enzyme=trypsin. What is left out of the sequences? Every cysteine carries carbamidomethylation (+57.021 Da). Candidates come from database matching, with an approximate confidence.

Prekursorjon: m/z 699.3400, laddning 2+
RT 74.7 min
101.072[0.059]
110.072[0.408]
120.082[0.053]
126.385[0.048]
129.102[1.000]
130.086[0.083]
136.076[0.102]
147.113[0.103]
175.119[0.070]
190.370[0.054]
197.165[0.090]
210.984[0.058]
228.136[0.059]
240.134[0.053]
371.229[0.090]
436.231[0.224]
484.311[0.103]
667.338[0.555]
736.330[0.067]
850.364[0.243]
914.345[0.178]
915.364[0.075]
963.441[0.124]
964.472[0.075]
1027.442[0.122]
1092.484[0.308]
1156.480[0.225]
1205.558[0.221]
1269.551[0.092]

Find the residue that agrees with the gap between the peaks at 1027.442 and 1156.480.
Gap 129.038: glutamate (E), residue mass 129.043.

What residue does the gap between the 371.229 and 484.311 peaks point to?
The residue matching the gap of 113.082 is leucine or isoleucine (L/I), residue mass 113.084.

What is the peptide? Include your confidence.
KLELSM(+15.99)EDFNR
Confidence in the match: confident, 99%

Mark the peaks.
* 667.34 = p-CH4SO++
* 1092.48 = b9-NH3+
* 850.36 = y7-CH4SO+
* 1156.48 = y9+
* 436.23 = y3+
* 1205.56 = b10-H2O+
* 1027.44 = y8+
* 484.31 = b4+
* 371.23 = b3+
* 175.12 = y1+
* 120.08 = imm F

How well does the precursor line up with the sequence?
Error -0.2 ppm vs. calculated m/z 699.3401.

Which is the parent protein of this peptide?
Poly E-rich protein (HG562_01865, A0AAE7P663, Helicobacter pylori), residues 22 to 32; the same sequence is also encoded elsewhere (other genes: 1).